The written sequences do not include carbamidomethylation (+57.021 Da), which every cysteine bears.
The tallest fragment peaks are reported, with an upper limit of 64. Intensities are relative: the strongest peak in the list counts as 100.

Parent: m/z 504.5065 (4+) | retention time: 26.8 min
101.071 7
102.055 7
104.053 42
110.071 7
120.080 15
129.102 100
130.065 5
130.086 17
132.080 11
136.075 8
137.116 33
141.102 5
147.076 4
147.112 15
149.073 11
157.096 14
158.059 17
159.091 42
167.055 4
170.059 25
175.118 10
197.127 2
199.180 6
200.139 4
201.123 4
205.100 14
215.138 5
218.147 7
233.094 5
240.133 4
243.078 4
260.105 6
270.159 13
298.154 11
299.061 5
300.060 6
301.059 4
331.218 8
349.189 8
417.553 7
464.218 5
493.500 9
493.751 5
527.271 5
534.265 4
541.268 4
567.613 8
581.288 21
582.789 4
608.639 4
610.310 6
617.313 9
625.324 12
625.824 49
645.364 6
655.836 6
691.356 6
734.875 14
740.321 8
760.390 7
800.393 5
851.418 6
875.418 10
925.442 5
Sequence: WKTMSAKEKGKFEDMAK
Estimated confidence: high, 99%
Also possible: -
Mods: none
Chemical formula: C89H143N23O26S2
Cleavages seen: 13 of 16
Precursor neutral mass: 2013.997 Da
Order taken from the database: K7-E8, G10-K11, F12-E13
Ions assigned:
102.06: imm(E)
104.05: imm(M)
120.08: imm(F)
129.10: y1-H2O
130.09: y1-NH3
147.11: y1
159.09: imm(W)
200.14: y2-H2O
201.12: y2-NH3
218.15: y2
298.15: b2-NH3
349.19: y3
464.22: y4
527.27: y9(2+)
567.61: y15(3+)
582.79: y10-H2O(2+)
610.31: y16(3+)
655.84: y11(2+)
691.36: y12(2+)
734.88: y13(2+)
740.32: y6
800.39: y14(2+)
925.44: y8

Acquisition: Sample organism: Homo sapiens. The sample: material: cell lysate; method: SILAC, Q Exactive; silac pair: MCF-10A vs MCF-7. Digest: trypsin. Method used for fragmentation: HCD.